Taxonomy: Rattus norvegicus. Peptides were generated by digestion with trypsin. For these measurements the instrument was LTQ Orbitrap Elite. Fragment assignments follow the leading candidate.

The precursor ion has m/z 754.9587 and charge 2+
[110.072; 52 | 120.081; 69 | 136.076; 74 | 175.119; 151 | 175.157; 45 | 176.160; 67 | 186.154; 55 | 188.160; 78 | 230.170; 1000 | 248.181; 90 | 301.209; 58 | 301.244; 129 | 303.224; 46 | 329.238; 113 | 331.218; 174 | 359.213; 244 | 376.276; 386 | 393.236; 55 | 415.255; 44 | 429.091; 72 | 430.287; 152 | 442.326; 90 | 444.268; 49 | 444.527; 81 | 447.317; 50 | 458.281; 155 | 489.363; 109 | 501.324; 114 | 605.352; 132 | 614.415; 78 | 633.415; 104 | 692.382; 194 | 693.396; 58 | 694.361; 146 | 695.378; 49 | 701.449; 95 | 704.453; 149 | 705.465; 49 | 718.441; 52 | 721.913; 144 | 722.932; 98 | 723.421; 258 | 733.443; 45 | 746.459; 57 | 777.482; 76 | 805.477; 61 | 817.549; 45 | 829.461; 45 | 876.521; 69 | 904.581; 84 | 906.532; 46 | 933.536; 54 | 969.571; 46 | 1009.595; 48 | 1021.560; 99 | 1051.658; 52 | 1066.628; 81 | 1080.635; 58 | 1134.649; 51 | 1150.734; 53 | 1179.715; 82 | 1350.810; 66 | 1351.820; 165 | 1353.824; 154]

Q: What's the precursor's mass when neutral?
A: Multiplying (m/z − 1.00728) by 2 gives a neutral mass of 1507.903 Da.

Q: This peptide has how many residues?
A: A total of 10 residues.

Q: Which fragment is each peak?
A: 376.276: y1, 633.415: y4, 704.453: y5, 817.549: y6, 904.581: y7, 359.213: b1, 458.281: b2, 605.352: b3, 692.382: b4, 805.477: b5, 933.536: b7, 444.268: y7-17(2+), 331.218: a1, 430.287: a2, 746.459: p-17(2+), 120.081: imm. F, 230.170: whole tag

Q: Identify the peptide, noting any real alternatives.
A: {"[+229.1629]-EVFSIAGTVK[+229.1629]": 0.99}

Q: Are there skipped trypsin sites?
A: None present.

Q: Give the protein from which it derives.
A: Myelin expression factor 2 (Myef2, A0A0G2K402), residues 242 to 251 (other genes whose proteins hold it: 2).

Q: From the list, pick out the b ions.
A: b1, b2, b3, b4, b5 and b7.